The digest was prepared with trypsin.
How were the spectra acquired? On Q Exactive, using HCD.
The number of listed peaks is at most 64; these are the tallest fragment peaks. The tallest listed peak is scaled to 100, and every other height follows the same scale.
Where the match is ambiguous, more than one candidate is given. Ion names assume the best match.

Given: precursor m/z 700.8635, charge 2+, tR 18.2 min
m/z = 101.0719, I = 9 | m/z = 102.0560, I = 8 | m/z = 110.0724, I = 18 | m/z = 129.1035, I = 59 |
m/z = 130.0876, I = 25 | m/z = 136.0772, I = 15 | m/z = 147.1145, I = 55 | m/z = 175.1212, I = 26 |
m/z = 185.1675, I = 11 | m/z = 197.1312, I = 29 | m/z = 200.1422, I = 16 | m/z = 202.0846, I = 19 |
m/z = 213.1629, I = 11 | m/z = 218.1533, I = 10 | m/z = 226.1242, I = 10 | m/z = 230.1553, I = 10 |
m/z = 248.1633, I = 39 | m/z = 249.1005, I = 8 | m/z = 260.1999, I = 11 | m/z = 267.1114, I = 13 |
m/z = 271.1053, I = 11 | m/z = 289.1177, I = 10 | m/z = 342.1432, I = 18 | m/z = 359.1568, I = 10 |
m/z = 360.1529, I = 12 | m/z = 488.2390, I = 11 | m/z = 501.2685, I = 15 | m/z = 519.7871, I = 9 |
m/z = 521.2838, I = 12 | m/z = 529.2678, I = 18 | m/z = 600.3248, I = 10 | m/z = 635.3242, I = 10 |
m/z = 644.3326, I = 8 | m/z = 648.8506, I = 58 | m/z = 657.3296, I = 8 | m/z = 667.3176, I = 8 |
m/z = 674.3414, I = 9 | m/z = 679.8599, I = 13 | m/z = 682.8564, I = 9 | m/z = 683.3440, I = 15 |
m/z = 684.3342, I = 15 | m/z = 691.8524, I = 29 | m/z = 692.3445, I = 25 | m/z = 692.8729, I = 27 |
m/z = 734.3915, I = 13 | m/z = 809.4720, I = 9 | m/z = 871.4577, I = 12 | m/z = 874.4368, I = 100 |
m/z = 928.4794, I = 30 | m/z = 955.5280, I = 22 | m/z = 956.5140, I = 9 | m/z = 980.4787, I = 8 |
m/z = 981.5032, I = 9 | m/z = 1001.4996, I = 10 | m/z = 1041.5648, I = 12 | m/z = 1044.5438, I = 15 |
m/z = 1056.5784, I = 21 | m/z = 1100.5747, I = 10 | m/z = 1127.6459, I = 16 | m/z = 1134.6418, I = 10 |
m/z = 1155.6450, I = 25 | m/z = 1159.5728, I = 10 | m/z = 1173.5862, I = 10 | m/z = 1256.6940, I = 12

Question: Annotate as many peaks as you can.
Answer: 147.1145 = y1 +K; 260.1999 = y2 +I; 521.2838 = y4 +C[+57.0215]T; 635.3242 = y5 +N; 734.3915 = y6 +V; 871.4577 = y7 +H; 928.4794 = y8 +G; 1041.5648 = y9 +L; 600.3248 = y11(2+) +SA; 202.0846 = b2 +SN; 289.1177 = b3 +S; 360.1529 = b4 +A; 667.3176 = b7 +LGH; 129.1035 = y1-H2O; 130.0876 = y1-NH3; 271.1053 = b3-H2O; 342.1432 = b4-H2O; 691.8524 = p-H2O(2+); 692.3445 = p-NH3(2+); 110.0724 = imm. H

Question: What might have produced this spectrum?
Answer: SNSALGHVNC[+57.0215]TIK (secure)

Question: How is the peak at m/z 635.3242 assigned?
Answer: Peak m/z 635.3242 -> y5: the last 5 residues (NCTIK), charge 1+.

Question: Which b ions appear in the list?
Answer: b2, b3, b4 and b7.

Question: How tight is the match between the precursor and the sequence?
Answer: Error +17.6 ppm vs. calculated m/z 700.8512.